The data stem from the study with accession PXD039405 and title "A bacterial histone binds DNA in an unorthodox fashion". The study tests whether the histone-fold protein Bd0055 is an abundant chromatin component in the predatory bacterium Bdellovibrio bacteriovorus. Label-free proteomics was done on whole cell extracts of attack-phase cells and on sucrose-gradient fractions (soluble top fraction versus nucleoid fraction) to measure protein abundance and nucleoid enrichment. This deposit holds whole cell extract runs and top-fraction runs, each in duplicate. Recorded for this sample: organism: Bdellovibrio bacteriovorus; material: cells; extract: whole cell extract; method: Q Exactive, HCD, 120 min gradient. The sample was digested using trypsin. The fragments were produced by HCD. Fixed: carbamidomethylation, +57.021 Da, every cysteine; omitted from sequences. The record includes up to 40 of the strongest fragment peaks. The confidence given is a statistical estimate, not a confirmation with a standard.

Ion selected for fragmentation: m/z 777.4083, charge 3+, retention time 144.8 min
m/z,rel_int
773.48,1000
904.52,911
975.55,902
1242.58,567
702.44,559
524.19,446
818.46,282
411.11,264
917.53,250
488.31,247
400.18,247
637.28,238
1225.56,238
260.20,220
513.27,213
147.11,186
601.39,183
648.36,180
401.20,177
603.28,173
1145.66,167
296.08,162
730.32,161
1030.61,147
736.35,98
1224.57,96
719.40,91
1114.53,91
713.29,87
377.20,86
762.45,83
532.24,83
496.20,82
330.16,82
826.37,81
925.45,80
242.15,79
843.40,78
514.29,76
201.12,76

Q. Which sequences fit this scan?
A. {"LDGNIGCLVN(deam)GAGLAMATLDIIK": 0.90}

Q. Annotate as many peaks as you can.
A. 147.11 (y1) | 201.12 (a2) | 242.15 (internal-AGL) | 260.20 (y2) | 330.16 (internal-TLD) | 400.18 (b4) | 401.20 (internal-ATLD) | 488.31 (y4) | 513.27 (b5) | 601.39 (y5) | 702.44 (y6) | 713.29 (b7-17) | 730.32 (b7) | 773.48 (y7) | 826.37 (b8-17) | 843.40 (b8) | 904.52 (y8) | 925.45 (b9-17) | 975.55 (y9) | 1114.53 (b11) | 1145.66 (y11) | 1224.57 (b13-18) | 1225.56 (b13-17) | 1242.58 (b13)

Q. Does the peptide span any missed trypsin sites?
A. No missed cleavages.